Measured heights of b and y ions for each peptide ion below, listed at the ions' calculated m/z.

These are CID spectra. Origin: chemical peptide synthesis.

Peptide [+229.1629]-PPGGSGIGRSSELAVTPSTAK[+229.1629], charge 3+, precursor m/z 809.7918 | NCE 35
<peaks>
366.726 ... 60 [y5++]
376.276 ... 140 [y1+]
417.250 ... 30 [y6++]
447.313 ... 120 [y2+]
481.297 ... 20 [b3+]
504.793 ... 80 [b9++]
538.319 ... 30 [b4+]
548.361 ... 110 [y3+]
558.845 ... 10 [y9++]
591.825 ... 20 [b11++]
625.351 ... 30 [b5+]
635.393 ... 120 [y4+]
656.346 ... 310 [b12++]
666.882 ... 20 [y11++]
682.372 ... 60 [b6+]
710.398 ... 10 [y12++]
712.888 ... 200 [b13++]
732.445 ... 1000 [y5+]
748.407 ... 640 [b14++]
788.449 ... 180 [y13++]
795.456 ... 440 [b7+]
797.941 ... 240 [b15++]
816.960 ... 30 [y14++]
833.493 ... 380 [y6+]
848.465 ... 500 [b16++]
852.478 ... 40 [b8+]
873.502 ... 20 [y15++]
896.991 ... 30 [b17++]
902.012 ... 40 [y16++]
932.561 ... 150 [y7+]
940.507 ... 60 [b18++]
945.528 ... 30 [y17++]
974.039 ... 40 [y18++]
991.031 ... 40 [b19++]
1002.550 ... 90 [y19++]
1003.599 ... 120 [y8+]
1008.579 ... 20 [b9+]
1026.550 ... 80 [b20++]
1051.076 ... 290 [y20++]
1116.683 ... 130 [y9+]
1245.725 ... 10 [y10+]
1311.685 ... 10 [b12+]
1332.757 ... 20 [y11+]
1419.789 ... 30 [y12+]
1424.770 ... 20 [b13+]
1495.807 ... 30 [b14+]
1594.875 ... 50 [b15+]
1695.923 ... 50 [b16+]
</peaks>

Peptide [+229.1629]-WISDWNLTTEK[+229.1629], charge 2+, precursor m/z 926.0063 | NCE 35
<peaks>
376.276 ... 170 [y1+]
416.250 ... 200 [b1+]
505.318 ... 80 [y2+]
529.334 ... 200 [b2+]
606.366 ... 150 [y3+]
616.366 ... 80 [b3+]
707.414 ... 190 [y4+]
731.393 ... 1000 [b4+]
820.498 ... 150 [y5+]
934.541 ... 100 [y6+]
1031.515 ... 180 [b6+]
1120.620 ... 960 [y7+]
1144.599 ... 170 [b7+]
1235.647 ... 140 [y8+]
1245.646 ... 80 [b8+]
1322.679 ... 400 [y9+]
1346.694 ... 30 [b9+]
1435.763 ... 320 [y10+]
1475.737 ... 120 [b10+]
</peaks>

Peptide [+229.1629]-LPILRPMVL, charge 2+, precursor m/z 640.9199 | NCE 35
<peaks>
231.170 ... 20 [y2+]
343.254 ... 340 [b1+]
411.792 ... 100 [b5++]
459.264 ... 30 [y4+]
525.838 ... 50 [b7++]
553.391 ... 70 [b3+]
575.373 ... 140 [b8++]
615.365 ... 20 [y5+]
666.475 ... 40 [b4+]
728.449 ... 20 [y6+]
822.576 ... 30 [b5+]
841.533 ... 10 [y7+]
938.586 ... 1000 [y8+]
</peaks>

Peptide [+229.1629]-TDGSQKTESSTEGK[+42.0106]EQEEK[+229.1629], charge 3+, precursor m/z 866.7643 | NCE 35
<peaks>
317.684 ... 10 [y3++]
331.218 ... 20 [b1+]
376.276 ... 210 [y1+]
381.713 ... 20 [y4++]
423.730 ... 10 [b6++]
474.253 ... 30 [b7++]
503.266 ... 30 [b3+]
505.318 ... 340 [y2+]
531.287 ... 60 [y6++]
538.775 ... 50 [b8++]
559.798 ... 40 [y7++]
582.291 ... 40 [b9++]
590.298 ... 30 [b4+]
624.319 ... 30 [y8++]
625.807 ... 60 [b10++]
634.361 ... 350 [y3+]
674.843 ... 80 [y9++]
676.331 ... 50 [b11++]
718.357 ... 120 [b5+]
740.852 ... 180 [b12++]
761.875 ... 320 [y11++]
762.419 ... 580 [y4+]
769.363 ... 70 [b13++]
826.397 ... 180 [y12++]
846.452 ... 1000 [b6+]
854.415 ... 310 [b14++]
891.462 ... 480 [y5+]
918.937 ... 300 [b15++]
940.968 ... 20 [y14++]
947.500 ... 90 [b7+]
982.966 ... 170 [b16++]
1004.997 ... 10 [y15++]
1047.487 ... 270 [b17++]
1048.513 ... 160 [y16++]
1061.568 ... 100 [y6+]
1076.542 ... 150 [b8+]
1112.009 ... 100 [b18++]
1118.589 ... 380 [y7+]
1134.537 ... 10 [y18++]
1163.574 ... 80 [b9+]
1247.632 ... 60 [y8+]
1250.606 ... 30 [b10+]
1348.679 ... 40 [y9+]
1351.654 ... 50 [b11+]
1435.711 ... 20 [y10+]
1480.696 ... 60 [b12+]
1522.743 ... 40 [y11+]
1537.718 ... 10 [b13+]
</peaks>

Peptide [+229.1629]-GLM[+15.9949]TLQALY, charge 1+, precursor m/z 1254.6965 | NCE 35
<peaks>
400.276 ... 167 [b2+]
547.311 ... 100 [b3+]
648.359 ... 200 [b4+]
761.443 ... 467 [b5+]
889.501 ... 733 [b6+]
960.539 ... 933 [b7+]
1073.623 ... 1000 [b8+]
</peaks>

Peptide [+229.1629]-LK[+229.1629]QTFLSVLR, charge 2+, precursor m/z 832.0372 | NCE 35
<peaks>
288.203 ... 30 [y2+]
343.254 ... 180 [b1+]
387.271 ... 30 [y3+]
474.303 ... 90 [y4+]
538.847 ... 280 [b5++]
587.388 ... 100 [y5+]
595.389 ... 420 [b6++]
638.905 ... 1000 [b7++]
660.914 ... 300 [y9++]
688.439 ... 640 [b8++]
700.512 ... 240 [b2+]
734.456 ... 150 [y6+]
744.981 ... 530 [b9++]
835.504 ... 60 [y7+]
929.618 ... 100 [b4+]
963.562 ... 200 [y8+]
1076.687 ... 160 [b5+]
1189.771 ... 210 [b6+]
1276.803 ... 150 [b7+]
1320.820 ... 300 [y9+]
1375.871 ... 160 [b8+]
1488.955 ... 590 [b9+]
</peaks>

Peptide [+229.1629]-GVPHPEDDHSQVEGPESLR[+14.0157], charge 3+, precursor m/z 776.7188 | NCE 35
<peaks>
287.192 ... 70 [b1+]
302.219 ... 20 [y2+]
308.177 ... 10 [y5++]
310.690 ... 40 [b4++]
359.216 ... 30 [b5++]
386.260 ... 330 [b2+]
389.251 ... 140 [y3+]
423.737 ... 130 [b6++]
450.743 ... 130 [y8++]
481.251 ... 130 [b7++]
483.313 ... 70 [b3+]
518.293 ... 40 [y4+]
538.764 ... 560 [b8++]
558.288 ... 20 [y10++]
607.294 ... 530 [b9++]
615.346 ... 200 [y5+]
620.372 ... 1000 [b4+]
626.818 ... 440 [y11++]
650.810 ... 360 [b10++]
672.367 ... 920 [y6+]
684.331 ... 300 [y12++]
714.839 ... 350 [b11++]
717.424 ... 160 [b5+]
741.845 ... 200 [y13++]
764.373 ... 360 [b12++]
801.410 ... 580 [y7+]
806.366 ... 50 [y14++]
828.894 ... 710 [b13++]
846.467 ... 450 [b6+]
854.892 ... 800 [y15++]
857.405 ... 240 [b14++]
900.479 ... 440 [y8+]
905.932 ... 30 [b15++]
923.422 ... 60 [y16++]
961.494 ... 430 [b7+]
970.453 ... 160 [b16++]
971.948 ... 210 [y17++]
1013.969 ... 70 [b17++]
1021.482 ... 70 [y18++]
1028.537 ... 390 [y9+]
1070.511 ... 220 [b18++]
1076.521 ... 410 [b8+]
1115.569 ... 460 [y10+]
1213.580 ... 50 [b9+]
1252.628 ... 210 [y11+]
1300.612 ... 40 [b10+]
1367.655 ... 30 [y12+]
1482.682 ... 30 [y13+]
</peaks>

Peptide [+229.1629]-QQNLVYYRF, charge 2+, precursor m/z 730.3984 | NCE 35
<peaks>
322.187 ... 28 [y2+]
358.229 ... 139 [b1+]
485.251 ... 56 [y3+]
486.287 ... 111 [b2+]
600.330 ... 167 [b3+]
648.314 ... 1000 [y4+]
713.414 ... 306 [b4+]
747.382 ... 83 [y5+]
812.483 ... 639 [b5+]
860.466 ... 83 [y6+]
974.509 ... 167 [y7+]
975.546 ... 417 [b6+]
1102.568 ... 250 [y8+]
1138.609 ... 111 [b7+]
</peaks>

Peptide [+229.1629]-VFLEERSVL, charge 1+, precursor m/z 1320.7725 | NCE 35
<peaks>
474.303 ... 436 [y4+]
476.307 ... 362 [b2+]
589.391 ... 468 [b3+]
603.346 ... 894 [y5+]
718.434 ... 809 [b4+]
732.389 ... 64 [y6+]
845.473 ... 128 [y7+]
847.476 ... 745 [b5+]
992.541 ... 223 [y8+]
1003.577 ... 1000 [b6+]
1090.609 ... 479 [b7+]
1189.678 ... 809 [b8+]
</peaks>

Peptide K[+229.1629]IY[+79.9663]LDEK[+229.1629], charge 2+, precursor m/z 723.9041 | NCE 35
<peaks>
367.218 ... 20 [y4++]
376.276 ... 340 [y1+]
414.235 ... 10 [b4++]
471.349 ... 70 [b2+]
488.733 ... 20 [y5++]
505.318 ... 950 [y2+]
536.270 ... 20 [b6++]
545.275 ... 40 [y6++]
620.345 ... 80 [y3+]
714.379 ... 800 [b3+]
733.429 ... 40 [y4+]
827.463 ... 50 [b4+]
942.490 ... 1000 [b5+]
976.459 ... 100 [y5+]
1071.532 ... 200 [b6+]
1089.543 ... 70 [y6+]
</peaks>